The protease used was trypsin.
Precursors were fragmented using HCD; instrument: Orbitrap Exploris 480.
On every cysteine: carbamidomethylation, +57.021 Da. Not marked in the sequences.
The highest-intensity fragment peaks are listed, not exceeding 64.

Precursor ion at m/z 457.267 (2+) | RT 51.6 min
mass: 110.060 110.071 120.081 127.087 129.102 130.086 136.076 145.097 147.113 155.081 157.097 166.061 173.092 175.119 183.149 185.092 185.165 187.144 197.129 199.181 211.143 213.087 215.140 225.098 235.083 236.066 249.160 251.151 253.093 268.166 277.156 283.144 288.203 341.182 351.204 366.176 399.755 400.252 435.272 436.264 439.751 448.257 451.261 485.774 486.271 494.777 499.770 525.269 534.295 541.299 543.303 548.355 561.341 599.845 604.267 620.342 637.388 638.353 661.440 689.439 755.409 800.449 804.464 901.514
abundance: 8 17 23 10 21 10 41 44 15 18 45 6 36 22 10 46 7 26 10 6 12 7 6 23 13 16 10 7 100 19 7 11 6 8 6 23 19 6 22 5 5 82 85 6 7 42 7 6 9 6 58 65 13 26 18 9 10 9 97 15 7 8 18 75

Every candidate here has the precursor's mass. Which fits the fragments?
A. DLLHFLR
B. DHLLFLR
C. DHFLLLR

The answer is B, DHLLFLR. The b and y ions that match come to 4 for A, 8 for B and 5 for C.

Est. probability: 0.99
Assignments: 110.071 [Imm-H], 120.081 [Imm-F], 175.119 [y1], 225.098 [a2], 235.083 [b2-H2O], 253.093 [b2], 288.203 [y2], 366.176 [b3], 399.755 [y6²⁺], 435.272 [y3], 448.257 [precursor-H2O²⁺], 548.355 [y4], 661.440 [y5]